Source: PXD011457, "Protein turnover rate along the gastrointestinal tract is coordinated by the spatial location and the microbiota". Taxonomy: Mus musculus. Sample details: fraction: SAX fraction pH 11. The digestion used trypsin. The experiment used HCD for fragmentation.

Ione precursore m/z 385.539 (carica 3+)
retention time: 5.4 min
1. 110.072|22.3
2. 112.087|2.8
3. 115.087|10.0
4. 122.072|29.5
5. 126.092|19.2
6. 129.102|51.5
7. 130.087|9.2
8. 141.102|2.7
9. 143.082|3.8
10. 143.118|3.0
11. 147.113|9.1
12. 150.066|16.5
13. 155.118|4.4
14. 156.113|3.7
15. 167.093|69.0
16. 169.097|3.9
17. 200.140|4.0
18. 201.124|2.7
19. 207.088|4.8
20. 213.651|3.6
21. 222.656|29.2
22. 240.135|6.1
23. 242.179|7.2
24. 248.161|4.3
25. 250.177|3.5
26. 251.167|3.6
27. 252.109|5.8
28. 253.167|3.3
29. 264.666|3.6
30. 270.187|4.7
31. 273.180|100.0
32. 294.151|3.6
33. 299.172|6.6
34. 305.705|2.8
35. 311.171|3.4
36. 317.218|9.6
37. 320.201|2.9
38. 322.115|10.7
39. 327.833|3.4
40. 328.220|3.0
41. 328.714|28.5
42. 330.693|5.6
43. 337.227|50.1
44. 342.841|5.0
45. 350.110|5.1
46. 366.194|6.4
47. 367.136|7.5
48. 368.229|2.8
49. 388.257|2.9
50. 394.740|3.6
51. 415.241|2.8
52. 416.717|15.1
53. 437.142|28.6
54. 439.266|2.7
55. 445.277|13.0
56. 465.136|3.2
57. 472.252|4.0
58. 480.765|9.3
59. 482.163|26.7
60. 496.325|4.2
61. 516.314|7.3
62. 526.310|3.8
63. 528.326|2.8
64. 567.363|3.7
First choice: [+57.0215]-HGDDLRRTK
How sure: 0.80
Could also be: H[+57.0215]GDDLRRTK 0.10
Source protein: Keratin, type II cytoskeletal 8 (Krt8, P11679)
Species: Mus musculus
Assigned peaks (best match): 147.113: y1 | 248.161: y2 | 337.227: y5++ | 394.740: y6++ | 480.765: y8++ | 252.109: b2 | 367.136: b3 | 482.163: b4 | 129.102: y1-H2O | 130.087: y1-NH3 | 328.220: y5-H2O++ | 328.714: y5-NH3++ | 472.252: y8-NH3++ | 167.093: a1 | 110.072: imm. H | 112.087: imm. R-NH3